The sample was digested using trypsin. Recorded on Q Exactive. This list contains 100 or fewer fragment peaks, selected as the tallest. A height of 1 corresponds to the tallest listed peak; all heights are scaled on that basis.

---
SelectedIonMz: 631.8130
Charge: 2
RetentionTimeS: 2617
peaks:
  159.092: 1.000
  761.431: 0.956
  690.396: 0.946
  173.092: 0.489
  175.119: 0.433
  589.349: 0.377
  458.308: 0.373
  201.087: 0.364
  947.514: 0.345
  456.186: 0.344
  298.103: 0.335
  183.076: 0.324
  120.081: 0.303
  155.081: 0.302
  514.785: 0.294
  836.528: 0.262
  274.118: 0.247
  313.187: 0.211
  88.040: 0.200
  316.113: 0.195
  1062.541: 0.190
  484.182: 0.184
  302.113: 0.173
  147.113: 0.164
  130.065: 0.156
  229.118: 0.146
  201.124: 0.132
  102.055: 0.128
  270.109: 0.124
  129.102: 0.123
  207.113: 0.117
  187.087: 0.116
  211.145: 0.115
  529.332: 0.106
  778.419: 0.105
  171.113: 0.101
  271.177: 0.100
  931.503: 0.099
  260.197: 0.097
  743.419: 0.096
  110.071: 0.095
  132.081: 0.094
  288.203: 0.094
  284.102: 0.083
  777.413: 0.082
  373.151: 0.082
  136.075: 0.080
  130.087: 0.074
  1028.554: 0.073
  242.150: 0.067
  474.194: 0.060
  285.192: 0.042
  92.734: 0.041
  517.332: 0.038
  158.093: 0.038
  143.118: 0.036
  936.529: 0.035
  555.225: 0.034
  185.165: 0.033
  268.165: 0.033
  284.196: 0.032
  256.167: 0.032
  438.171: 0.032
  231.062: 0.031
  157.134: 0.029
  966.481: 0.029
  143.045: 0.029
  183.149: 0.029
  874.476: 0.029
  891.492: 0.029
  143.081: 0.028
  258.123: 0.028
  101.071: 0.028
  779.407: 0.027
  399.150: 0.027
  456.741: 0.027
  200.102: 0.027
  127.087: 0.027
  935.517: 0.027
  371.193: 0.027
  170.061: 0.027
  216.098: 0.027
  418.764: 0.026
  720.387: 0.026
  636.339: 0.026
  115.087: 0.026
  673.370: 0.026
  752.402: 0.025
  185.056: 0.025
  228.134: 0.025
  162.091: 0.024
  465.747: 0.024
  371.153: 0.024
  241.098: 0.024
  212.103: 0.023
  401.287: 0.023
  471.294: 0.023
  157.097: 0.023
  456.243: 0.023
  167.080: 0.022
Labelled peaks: 175.119: y1 +R, 288.203: y2 +L, 401.287: y3 +L, 458.308: y4 +G, 589.349: y5 +M, 690.396: y6 +T, 761.431: y7 +A, 947.514: y8 +W, 1062.541: y9 +D, 201.087: b2 +EA, 316.113: b3 +D, 158.093: y1-NH3, 271.177: y2-NH3, 673.370: y6-NH3, 743.419: y7-H2O, 465.747: y8-NH3^2, 183.076: b2-H2O, 298.103: b3-H2O, 484.182: b4-H2O, 555.225: b5-H2O, 102.055: a1, 173.092: a2, 143.118: GL-CO internal, 171.113: GL internal, 258.123: WA internal, 274.118: DW-CO internal, 284.196: GLL internal, 302.113: DW internal, 373.151: ADW internal, 88.040: imm. D, 159.092: imm. W
Peptide call: EADWATMGLLR
Probability correct: 99%
Could also be: none in contention
Mods: none | Formula: C55H87N15O17S | Theoretical neutral mass: 1261.6125 Da | Intensity explained: 61% | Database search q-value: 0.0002 | Residues the ladder does not order: E1-A2